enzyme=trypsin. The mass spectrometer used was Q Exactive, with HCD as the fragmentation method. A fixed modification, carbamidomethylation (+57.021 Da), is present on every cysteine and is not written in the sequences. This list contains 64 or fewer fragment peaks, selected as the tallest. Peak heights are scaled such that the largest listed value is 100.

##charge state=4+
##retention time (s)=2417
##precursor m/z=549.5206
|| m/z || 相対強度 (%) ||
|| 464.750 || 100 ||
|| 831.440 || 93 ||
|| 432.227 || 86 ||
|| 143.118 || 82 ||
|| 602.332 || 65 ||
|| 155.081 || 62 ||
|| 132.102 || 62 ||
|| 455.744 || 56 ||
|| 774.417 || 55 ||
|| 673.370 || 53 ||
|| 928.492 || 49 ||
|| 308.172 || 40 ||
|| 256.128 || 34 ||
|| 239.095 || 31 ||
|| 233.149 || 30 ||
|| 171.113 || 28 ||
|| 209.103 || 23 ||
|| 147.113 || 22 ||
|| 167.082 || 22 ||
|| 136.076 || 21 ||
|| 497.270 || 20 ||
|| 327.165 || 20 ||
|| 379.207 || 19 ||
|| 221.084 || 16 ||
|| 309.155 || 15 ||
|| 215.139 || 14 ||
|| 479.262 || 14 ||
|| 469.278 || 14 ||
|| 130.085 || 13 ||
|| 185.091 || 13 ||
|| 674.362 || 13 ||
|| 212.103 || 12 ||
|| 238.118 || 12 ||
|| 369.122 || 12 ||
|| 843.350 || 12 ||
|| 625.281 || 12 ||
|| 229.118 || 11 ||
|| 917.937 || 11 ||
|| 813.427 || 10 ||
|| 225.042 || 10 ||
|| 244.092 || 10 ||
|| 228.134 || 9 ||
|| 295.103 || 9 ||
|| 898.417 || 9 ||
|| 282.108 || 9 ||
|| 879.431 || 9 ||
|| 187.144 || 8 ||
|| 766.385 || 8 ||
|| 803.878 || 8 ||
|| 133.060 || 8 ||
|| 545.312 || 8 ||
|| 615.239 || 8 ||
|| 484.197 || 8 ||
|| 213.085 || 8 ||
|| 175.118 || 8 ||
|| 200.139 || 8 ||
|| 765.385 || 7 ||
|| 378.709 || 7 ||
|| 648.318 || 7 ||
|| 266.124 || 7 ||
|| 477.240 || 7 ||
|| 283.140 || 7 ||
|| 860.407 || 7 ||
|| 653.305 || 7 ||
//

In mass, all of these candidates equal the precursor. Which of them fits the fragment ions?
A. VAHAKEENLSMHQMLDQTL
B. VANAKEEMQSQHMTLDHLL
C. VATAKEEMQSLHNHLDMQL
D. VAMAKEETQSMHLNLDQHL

A fits best. Totals of matched b and y ions: 10 for A, 3 for B, 3 for C and 3 for D.

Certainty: confident
Annotation: y1 at 132.102; y2 at 233.149; b2 at 171.113; b3 at 308.172; b4 at 379.207; b7 at 765.385; b8 at 879.431; b14++ at 803.878; b15++ at 860.407; b16++ at 917.937; y2-H2O at 215.139; a2 at 143.118; int SMHQ at 484.197